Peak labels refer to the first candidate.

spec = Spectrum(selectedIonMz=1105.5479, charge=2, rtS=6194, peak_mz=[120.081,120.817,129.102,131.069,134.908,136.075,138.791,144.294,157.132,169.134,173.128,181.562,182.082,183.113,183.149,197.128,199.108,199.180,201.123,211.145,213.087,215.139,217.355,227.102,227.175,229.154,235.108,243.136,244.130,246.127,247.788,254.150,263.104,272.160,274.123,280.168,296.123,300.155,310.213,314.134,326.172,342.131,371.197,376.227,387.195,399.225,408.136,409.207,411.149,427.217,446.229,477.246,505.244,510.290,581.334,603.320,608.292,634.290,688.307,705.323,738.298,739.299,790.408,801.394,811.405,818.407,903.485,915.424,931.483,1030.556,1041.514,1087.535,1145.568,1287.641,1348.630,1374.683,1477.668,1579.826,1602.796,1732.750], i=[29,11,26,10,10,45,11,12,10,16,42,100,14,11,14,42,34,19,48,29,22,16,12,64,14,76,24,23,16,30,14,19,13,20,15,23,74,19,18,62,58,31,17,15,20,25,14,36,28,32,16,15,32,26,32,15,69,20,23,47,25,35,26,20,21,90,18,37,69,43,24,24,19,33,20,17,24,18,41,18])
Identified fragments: 182.082 y1 +Y; 608.292 y5; 505.244 b4; 634.290 b5 +E; 705.323 b6 +A; 818.407 b7 +I; 931.483 b8 +I; 1030.556 b9 +V; 1145.568 b10 +D; 1287.641 b12 +AA; 1374.683 b13 +S; 1602.796 b15 +LD; 688.307 b6-NH3; 801.394 b7-NH3; 477.246 a4; 790.408 a7; 254.150 int ASL-H2O; 272.160 int ASL; 296.123 int PES-H2O; 314.134 int PES; 326.172 int LDP; 342.131 int DPE; 399.225 int IVDA; 427.217 int PESL; 120.081 imm. F; 136.075 imm. Y
Putative IDs:
* KNFDEAIIVDAASLDPESLY (firm)
Calculated monoisotopic mass: 2209.0790 Da
Bonds covered: 11 of 19
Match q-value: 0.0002
Species: Homo sapiens
Order not fixed by the main ion series: K1-D4, L14-D15, P16-L19

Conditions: Sampled organism(s): Homo sapiens. Protease for the digest: chymotrypsin. Note that the data were acquired on Orbitrap Eclipse with HCD fragmentation.